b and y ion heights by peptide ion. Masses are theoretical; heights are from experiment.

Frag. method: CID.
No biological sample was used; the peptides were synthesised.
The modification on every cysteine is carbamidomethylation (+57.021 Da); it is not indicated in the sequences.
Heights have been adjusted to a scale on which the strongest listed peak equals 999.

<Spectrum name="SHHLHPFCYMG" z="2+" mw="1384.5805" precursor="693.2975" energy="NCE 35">
<peak_mz>207.080 225.098 355.180 362.157 370.143 428.714 456.181 475.241 508.730 530.174 581.252 590.261 612.300 649.781 655.781 677.242 709.353 774.295 856.421 911.354 1016.452 1024.438 1161.497 1179.515</peak_mz>
<rel>12 95 3 57 50 23 6 99 153 61 114 999 607 28 949 34 12 713 150 124 113 109 374 78</rel>
<assignment>"y2" "b2" "b6++" "b3" "y3" "b7++" "y7++" "b4" "b8++" "y4" "y9++" "b9++" "b5" "y10++" "b10++" "y5" "b6" "y6" "b7" "y7" "b8" "y8" "y9" "b9"</assignment>
</Spectrum>

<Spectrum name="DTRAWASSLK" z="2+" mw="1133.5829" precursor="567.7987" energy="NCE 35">
<peak_mz>217.082 260.197 315.653 346.192 347.229 351.172 373.183 394.688 434.261 438.204 444.220 459.761 494.746 505.298 510.285 630.299 691.377 701.337 762.414 788.369 875.401 918.516 988.485</peak_mz>
<rel>1 9 1 1 9 4 5 1 12 2 3 8 1 12 999 8 11 15 15 13 33 1 70</rel>
<assignment>"b2" "y2" "b5++" "y6++" "y3" "b6++" "b3" "b7++" "y4" "b8++" "b4" "y8++" "b9++" "y5" "y9++" "b5" "y6" "b6" "y7" "b7" "b8" "y8" "b9"</assignment>
</Spectrum>

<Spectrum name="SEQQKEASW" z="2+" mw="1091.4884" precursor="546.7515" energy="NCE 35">
<peak_mz>205.097 217.082 292.129 345.140 363.166 365.672 374.685 401.190 438.714 444.707 473.199 492.209 503.235 601.294 620.304 730.337 748.362 801.374 876.421 888.406 1005.464</peak_mz>
<rel>501 156 617 118 73 3 1 13 859 71 184 116 19 100 309 210 317 801 282 999 1</rel>
<assignment>"y1" "b2" "y2" "b3" "y3" "b6++" "y6++" "b7++" "y7++" "b8++" "b4" "y4" "y8++" "b5" "y5" "b6" "y6" "b7" "y7" "b8" "y8"</assignment>
</Spectrum>